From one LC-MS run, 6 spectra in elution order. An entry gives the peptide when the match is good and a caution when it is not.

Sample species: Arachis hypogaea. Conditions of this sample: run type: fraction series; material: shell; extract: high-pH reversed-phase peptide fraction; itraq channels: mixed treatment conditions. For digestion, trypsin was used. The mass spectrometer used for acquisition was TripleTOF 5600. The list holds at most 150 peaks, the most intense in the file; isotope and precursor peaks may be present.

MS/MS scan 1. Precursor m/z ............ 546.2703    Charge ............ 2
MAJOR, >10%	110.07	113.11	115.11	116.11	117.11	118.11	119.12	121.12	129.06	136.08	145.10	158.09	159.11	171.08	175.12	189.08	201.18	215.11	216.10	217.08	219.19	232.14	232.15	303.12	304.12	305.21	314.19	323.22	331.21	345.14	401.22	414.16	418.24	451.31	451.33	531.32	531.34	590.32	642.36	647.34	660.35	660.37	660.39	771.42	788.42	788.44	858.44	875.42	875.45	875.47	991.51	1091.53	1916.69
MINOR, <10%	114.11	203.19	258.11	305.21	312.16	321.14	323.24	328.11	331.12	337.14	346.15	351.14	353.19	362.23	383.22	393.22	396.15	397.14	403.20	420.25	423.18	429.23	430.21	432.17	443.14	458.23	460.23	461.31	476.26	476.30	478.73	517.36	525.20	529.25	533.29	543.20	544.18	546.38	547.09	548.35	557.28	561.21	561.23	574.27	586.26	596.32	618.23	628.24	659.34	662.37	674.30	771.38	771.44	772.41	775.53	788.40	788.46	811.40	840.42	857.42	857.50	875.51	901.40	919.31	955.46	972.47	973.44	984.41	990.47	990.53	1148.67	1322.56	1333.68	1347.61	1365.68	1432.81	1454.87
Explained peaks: 175.12 (y1 +R) | 232.14 (y2 +G) | 331.21 (y3 +V) | 418.24 (y4 +S) | 531.32 (y5 +I) | 660.37 (y6 +E) | 788.42 (y7 +Q) | 875.45 (y8 +S) | 990.47 (y9 +D) | 217.08 (b2 +TD) | 304.12 (b3 +S) | 432.17 (b4 +Q) | 561.21 (b5 +E) | 674.30 (b6 +I) | 158.09 (y1-NH3) | 215.11 (y2-NH3) | 401.22 (y4-NH3) | 642.36 (y6-H2O) | 771.38 (y7-NH3) | 858.44 (y8-NH3) | 429.23 (y8-H2O++) | 972.47 (y9-H2O) | 973.44 (y9-NH3) | 414.16 (b4-H2O) | 543.20 (b5-H2O) | 544.18 (b5-NH3) | 189.08 (a2) | 1091.53 (precursor) | 216.10 (int SQ) | 331.12 (int DSQ) | 113.11 (tag reporter) | 114.11 (tag reporter) | 115.11 (tag reporter) | 116.11 (tag reporter) | 117.11 (tag reporter) | 118.11 (tag reporter) | 119.12 (tag reporter) | 121.12 (tag reporter)
Proposed sequence: TDSQEISVGR
Est. probability: 0.99
Formula: C43H74N14O19
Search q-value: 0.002
Residues whose order the peaks leave open: none

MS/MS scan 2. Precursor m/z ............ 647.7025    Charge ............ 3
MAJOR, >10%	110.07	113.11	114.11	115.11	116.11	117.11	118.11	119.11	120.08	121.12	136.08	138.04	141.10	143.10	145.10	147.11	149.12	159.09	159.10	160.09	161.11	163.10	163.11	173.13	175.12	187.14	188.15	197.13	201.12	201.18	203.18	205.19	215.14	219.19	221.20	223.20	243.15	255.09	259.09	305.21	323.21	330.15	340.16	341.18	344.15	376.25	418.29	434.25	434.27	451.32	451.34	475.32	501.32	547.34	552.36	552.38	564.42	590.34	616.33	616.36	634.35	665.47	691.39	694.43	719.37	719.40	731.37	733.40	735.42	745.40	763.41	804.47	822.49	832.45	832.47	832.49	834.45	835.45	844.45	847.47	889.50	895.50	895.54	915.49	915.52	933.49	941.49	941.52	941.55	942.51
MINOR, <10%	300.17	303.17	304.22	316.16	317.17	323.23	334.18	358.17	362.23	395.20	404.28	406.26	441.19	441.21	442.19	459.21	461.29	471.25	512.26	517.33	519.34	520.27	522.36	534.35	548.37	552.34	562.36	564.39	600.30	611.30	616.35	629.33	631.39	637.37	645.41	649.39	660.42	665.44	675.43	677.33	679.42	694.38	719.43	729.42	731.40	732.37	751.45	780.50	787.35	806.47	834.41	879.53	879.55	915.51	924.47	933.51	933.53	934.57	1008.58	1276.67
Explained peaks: 451.32 (y1 +K[+304.2054]) | 552.36 (y2 +T) | 665.44 (y3 +I) | 895.50 (y5 +N[+0.9840]D) | 1008.58 (y6 +L) | 376.25 (b1 +[+304.2054]-A) | 475.32 (b2 +V) | 590.34 (b3 +D) | 832.47 (b5 +EI) | 933.51 (b6 +T) | 1276.67 (b9 +LN[+0.9840]D) | 534.35 (y2-H2O) | 915.51 (b6-H2O) | 562.36 (a3) | 804.47 (a5) | 305.21 (whole tag) | 113.11 (tag reporter) | 114.11 (tag reporter) | 115.11 (tag reporter) | 116.11 (tag reporter) | 117.11 (tag reporter) | 118.11 (tag reporter) | 119.11 (tag reporter) | 121.12 (tag reporter)
Proposed sequence: [+304.2054]-AVDEITLN[+0.9840]DITK[+304.2054]
Est. probability: 0.95
Formula: C71[13C]14H145N19[15N]2O29
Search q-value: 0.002
Residues whose order the peaks leave open: E4-I5, N8-D9

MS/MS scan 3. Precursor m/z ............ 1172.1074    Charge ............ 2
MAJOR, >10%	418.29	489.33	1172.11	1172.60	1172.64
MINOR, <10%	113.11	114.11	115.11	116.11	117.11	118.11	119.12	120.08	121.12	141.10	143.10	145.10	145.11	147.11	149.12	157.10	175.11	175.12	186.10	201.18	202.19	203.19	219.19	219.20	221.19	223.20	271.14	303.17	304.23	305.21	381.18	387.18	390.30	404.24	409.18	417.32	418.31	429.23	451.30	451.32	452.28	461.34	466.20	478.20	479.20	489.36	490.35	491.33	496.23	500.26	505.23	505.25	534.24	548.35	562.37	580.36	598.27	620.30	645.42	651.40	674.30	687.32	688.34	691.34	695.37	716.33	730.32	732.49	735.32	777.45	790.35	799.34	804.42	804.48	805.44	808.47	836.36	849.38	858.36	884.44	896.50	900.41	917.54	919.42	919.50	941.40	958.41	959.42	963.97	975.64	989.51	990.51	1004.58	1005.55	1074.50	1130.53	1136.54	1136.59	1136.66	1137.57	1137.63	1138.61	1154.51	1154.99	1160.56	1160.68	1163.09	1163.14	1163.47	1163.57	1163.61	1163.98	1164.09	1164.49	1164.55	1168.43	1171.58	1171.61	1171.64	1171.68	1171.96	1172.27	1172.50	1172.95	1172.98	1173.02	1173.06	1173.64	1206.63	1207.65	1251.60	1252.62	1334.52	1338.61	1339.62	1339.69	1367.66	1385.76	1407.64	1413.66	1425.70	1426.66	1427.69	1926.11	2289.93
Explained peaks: 303.17 (y2 +QR) | 620.30 (y5 +SET) | 691.34 (y6 +A) | 804.42 (y7 +L) | 989.51 (y9 +AN) | 1251.60 (y11 +DF) | 1338.61 (y12 +S) | 418.29 (b1 +[+304.2054]-I) | 489.33 (b2 +A) | 917.54 (b6) | 1004.58 (b7 +S) | 1206.63 (b9 +SD) | 674.30 (y6-NH3) | 1407.64 (y13-H2O) | 390.30 (a1) | 461.34 (a2) | 1163.09 (precursor-NH3++) | 305.21 (whole tag) | 113.11 (tag reporter) | 114.11 (tag reporter) | 115.11 (tag reporter) | 116.11 (tag reporter) | 117.11 (tag reporter) | 118.11 (tag reporter) | 119.12 (tag reporter) | 121.12 (tag reporter) | 990.51 (y9 isotope)
Proposed sequence: [+304.2054]-IAPSMLSSDFANLASETQR as its M+1 isotope
Est. probability: 0.90
Alternative assignments: [+304.2054]-IAPSMLSSDFAN[+0.9840]LASETQR (0.05)
The 1 Da shift has two readings: isotope or deamidation.
Formula: C93[13C]7H164N27[15N]O34S
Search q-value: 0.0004
Residues whose order the peaks leave open: P3-L6, A11-N12, S15-T17, Q18-R19

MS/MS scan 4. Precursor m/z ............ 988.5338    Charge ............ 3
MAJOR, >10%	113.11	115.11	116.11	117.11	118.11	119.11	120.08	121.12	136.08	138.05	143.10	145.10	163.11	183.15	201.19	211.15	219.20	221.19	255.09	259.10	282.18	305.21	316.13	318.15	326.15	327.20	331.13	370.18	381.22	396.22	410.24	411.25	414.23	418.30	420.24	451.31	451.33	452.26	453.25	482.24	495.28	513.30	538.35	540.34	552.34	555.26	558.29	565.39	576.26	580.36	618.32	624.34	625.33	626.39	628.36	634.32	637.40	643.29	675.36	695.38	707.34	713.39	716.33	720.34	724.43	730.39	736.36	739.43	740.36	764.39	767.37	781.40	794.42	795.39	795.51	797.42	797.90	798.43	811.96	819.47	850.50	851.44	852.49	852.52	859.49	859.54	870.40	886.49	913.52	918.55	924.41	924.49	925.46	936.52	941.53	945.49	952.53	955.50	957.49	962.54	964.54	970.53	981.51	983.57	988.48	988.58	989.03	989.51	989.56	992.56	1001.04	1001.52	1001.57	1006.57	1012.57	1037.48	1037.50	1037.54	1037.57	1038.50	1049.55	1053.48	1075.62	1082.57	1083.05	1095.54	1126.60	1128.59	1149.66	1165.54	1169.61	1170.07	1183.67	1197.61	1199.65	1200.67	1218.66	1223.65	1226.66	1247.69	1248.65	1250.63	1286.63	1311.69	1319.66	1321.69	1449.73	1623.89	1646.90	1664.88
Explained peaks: 637.40 (y2 +WK[+304.2054]) | 724.43 (y3 +S) | 852.49 (y5 +GA) | 1128.59 (y7 +FE) | 1199.65 (y8 +A) | 795.39 (b4) | 1037.50 (b6 +EI) | 1664.88 (b12) | 113.11 (tag reporter) | 115.11 (tag reporter) | 116.11 (tag reporter) | 117.11 (tag reporter) | 118.11 (tag reporter) | 119.11 (tag reporter) | 121.12 (tag reporter) | 1038.50 (b6 isotope)
Proposed sequence: [+304.2054]-M[+15.9949]LDDEIPLAQFAVAFEGASWK[+304.2054] as its M+1 isotope
Est. probability: 0.45
Alternative assignments: [+304.2054]-M[+15.9949]LDDEIPLAQ[+0.9840]FAVAFEGASWK[+304.2054] (0.05)
The 1 Da shift has two readings: isotope or deamidation.

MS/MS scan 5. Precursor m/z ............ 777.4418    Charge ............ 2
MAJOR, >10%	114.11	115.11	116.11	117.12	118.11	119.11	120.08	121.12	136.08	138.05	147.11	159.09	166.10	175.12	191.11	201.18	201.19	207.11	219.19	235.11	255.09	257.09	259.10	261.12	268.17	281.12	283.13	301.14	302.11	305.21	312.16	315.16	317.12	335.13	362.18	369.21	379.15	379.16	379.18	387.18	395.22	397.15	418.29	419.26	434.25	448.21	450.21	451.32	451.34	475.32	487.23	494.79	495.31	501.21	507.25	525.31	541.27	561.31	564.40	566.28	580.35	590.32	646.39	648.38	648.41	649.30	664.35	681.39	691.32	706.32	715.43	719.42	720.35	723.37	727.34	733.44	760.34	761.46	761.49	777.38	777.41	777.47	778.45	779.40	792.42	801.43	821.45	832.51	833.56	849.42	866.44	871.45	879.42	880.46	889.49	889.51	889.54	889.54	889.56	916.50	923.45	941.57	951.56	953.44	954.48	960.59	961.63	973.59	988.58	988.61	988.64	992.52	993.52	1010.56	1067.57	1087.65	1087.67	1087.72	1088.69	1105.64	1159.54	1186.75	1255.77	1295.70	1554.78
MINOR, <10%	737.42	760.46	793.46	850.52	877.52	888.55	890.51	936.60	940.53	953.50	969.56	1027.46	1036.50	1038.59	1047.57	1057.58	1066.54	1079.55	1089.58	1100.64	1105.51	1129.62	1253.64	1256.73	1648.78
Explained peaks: 281.12 (y2 +FD) | 566.28 (y5 +VVS) | 418.29 (b1 +[+304.2054]-I) | 648.38 (b3 +TE) | 761.46 (b4 +I) | 832.51 (b5 +A) | 889.54 (b6 +G) | 988.61 (b7 +V) | 1087.67 (b8 +V) | 1186.75 (b9 +V) | 1255.77 (b10-H2O) | 114.11 (tag reporter) | 115.11 (tag reporter) | 116.11 (tag reporter) | 117.12 (tag reporter) | 118.11 (tag reporter) | 119.11 (tag reporter) | 121.12 (tag reporter)
Proposed sequence: [+304.2054]-ITEIAGVVVSFD
Est. probability: 0.99
Formula: C64[13C]7H116N15[15N]O22
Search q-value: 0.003
Residues whose order the peaks leave open: T2-E3, F11-D12

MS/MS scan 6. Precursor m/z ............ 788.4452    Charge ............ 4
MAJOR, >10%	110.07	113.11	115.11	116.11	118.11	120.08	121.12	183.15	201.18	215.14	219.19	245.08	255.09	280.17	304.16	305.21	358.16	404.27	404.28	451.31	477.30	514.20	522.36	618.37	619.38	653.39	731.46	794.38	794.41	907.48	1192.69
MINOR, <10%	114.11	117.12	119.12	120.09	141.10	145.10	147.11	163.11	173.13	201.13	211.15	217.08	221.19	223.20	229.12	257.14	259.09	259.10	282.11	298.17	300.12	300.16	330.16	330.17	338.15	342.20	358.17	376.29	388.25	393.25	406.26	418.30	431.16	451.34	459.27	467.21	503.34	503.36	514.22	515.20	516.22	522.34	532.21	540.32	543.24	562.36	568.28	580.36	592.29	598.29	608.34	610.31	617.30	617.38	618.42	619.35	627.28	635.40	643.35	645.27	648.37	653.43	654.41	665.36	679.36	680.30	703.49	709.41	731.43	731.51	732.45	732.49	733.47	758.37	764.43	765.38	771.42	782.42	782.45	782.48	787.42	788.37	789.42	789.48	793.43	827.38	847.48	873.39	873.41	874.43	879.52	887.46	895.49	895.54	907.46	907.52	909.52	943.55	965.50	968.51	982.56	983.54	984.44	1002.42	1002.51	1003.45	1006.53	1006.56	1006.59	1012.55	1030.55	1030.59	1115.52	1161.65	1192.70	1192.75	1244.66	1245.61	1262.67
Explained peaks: 451.31 (y1 +K[+304.2054]) | 522.36 (y2 +A) | 653.39 (y3 +M) | 782.45 (y4 +E) | 895.54 (y5 +I) | 982.56 (y6 +S) | 1192.69 (y8 +PI) | 404.28 (b1 +[+304.2054]-V) | 503.34 (b2 +V) | 618.37 (b3 +N[+0.9840]) | 731.46 (b4 +I) | 943.55 (b6 +PN[+0.9840]) | 1030.59 (b7 +S) | 1262.67 (b9 +MT) | 764.43 (y4-H2O) | 879.52 (y13-H2O++) | 1012.55 (b7-H2O) | 1244.66 (b9-H2O) | 376.29 (a1) | 282.11 (int PN[+0.9840]S-H2O) | 300.12 (int PN[+0.9840]S) | 342.20 (int ILD) | 431.16 (int PN[+0.9840]SM) | 532.21 (int PN[+0.9840]SMT) | 113.11 (tag reporter) | 114.11 (tag reporter) | 115.11 (tag reporter) | 116.11 (tag reporter) | 117.12 (tag reporter) | 118.11 (tag reporter) | 119.12 (tag reporter) | 121.12 (tag reporter) | 619.38 (b3 isotope)
Proposed sequence: [+304.2054]-VVN[+0.9840]IPN[+0.9840]SMTILDELLPISIEMAK[+304.2054]
Est. probability: 0.85
Alternative assignments: [+304.2054]-VVN[+0.9840]IPNSMTILDELLPISIEMAK[+304.2054] as its M+1 isotope (0.10)
The 1 Da shift has two readings: isotope or deamidation.
Formula: C127[13C]14H240N30[15N]2O43S2
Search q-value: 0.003
Residues whose order the peaks leave open: P5-N6, M8-T9, I10-L15, P16-I17